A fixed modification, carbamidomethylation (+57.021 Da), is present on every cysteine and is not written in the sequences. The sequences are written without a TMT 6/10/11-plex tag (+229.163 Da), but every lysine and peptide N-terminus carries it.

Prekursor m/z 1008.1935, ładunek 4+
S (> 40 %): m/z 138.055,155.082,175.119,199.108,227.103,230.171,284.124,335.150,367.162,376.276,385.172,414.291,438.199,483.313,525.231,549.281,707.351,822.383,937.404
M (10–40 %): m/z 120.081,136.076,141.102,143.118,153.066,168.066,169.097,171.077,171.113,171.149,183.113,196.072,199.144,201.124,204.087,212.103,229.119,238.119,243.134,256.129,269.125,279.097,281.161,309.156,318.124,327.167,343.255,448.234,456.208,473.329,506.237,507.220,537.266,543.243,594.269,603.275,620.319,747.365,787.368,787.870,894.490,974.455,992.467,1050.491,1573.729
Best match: unassigned
Neutral mass: 4028.745 Da

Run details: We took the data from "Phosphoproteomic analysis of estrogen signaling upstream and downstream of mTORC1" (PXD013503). Species: Homo sapiens. Conditions of this sample: strain: MCF-7; material: cells; mixed conditions: estrogen; estrogen plus rapamycin. Acquisition instrument: Q Exactive.